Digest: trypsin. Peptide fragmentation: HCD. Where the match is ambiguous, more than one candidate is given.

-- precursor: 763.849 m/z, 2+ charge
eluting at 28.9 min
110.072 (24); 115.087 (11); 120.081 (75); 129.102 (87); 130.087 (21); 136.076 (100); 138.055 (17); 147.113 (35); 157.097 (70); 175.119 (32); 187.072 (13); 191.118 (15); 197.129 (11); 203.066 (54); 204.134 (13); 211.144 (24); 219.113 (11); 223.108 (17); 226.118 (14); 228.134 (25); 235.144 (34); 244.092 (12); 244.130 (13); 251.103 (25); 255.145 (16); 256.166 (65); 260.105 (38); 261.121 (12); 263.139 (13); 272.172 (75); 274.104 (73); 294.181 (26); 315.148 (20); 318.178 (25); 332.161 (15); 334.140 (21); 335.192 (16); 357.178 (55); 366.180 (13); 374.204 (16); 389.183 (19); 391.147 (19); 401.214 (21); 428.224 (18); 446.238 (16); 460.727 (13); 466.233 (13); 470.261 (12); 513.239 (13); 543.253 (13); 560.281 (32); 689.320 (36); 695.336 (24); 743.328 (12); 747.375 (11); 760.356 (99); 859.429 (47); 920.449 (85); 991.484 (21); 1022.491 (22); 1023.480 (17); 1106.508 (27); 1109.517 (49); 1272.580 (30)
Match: SDAFDAPQGTAMSTK 0.90
Modifications: none
Molecular formula: C63H99N17O25S
Calculated mass: 1525.6719 Da
Matched intensity: 29%
Backbone bonds with an ion: 9 of 14
Measured neutral mass: 1525.683 Da
Labelled peaks: y1+ = 147.11 | y3+ = 335.19 | y4+ = 466.23 | y7+ = 695.34 | y9+ = 920.45 | y9++ = 460.73 | y10+ = 991.48 | y11+ = 1106.51 | b2+ = 203.07 | b3+ = 274.10 | y1-H2O+ = 129.10 | y1-NH3+ = 130.09 | DAF internal = 334.14 | Imm-F = 120.08
Looks chimeric with: GVVYSYVAENQNGK, 2+, precursor 764.38. Ions: b2+ = 157.10 | y2+ = 204.13 | b3+ = 256.17 | y3+ = 318.18 | y4+ = 446.24 | y5+ = 560.28 | y6+ = 689.32 | y7+ = 760.36 | y8+ = 859.43 | y9+ = 1022.49 | y10+ = 1109.52 | y11+ = 1272.58